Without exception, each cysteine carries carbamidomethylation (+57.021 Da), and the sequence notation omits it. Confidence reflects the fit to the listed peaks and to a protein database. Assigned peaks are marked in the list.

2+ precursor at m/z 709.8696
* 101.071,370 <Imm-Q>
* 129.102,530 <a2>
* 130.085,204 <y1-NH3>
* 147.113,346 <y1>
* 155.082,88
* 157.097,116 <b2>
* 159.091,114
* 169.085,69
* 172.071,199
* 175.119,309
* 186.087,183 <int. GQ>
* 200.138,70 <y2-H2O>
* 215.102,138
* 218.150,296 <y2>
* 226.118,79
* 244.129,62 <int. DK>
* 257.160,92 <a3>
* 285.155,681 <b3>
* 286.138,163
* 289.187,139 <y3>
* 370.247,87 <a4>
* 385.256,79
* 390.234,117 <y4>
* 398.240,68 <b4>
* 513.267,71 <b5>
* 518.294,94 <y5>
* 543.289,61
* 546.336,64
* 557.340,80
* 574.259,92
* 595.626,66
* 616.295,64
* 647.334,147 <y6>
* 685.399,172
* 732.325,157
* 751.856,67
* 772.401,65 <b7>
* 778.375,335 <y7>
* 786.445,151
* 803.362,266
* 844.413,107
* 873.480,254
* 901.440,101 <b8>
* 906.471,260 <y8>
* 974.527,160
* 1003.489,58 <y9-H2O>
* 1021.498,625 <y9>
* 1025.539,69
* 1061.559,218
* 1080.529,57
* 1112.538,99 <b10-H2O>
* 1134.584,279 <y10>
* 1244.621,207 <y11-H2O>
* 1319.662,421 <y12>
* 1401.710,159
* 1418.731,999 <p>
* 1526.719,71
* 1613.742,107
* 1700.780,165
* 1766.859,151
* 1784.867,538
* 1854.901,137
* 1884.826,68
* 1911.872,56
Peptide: VGQIDKMEQTAAK (prob. 99%)
Mods: none; Calculated monoisotopic mass: 1417.7235 Da; Mass error: +0.8 ppm; Explained intensity: 60%; Bond coverage: 12 of 12; Measured neutral mass: 1417.725 Da; Stretches of unproven order: none
Probably co-isolated: VDAASTSTGATAPIR (2+, m/z 709.37): y1 (175.119), b2 (215.102), b3 (286.138), y3 (385.256), y5 (557.340), y7 (685.399), y8 (786.445), y9 (873.480), y10 (974.527), y11 (1061.559)

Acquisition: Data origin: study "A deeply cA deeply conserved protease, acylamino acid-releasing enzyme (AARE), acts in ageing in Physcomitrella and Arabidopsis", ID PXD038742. Conditions of this sample: organism: Physcomitrella patens. Proteins were subjected to digestion with trypsin. Instrument for these spectra: Q Exactive.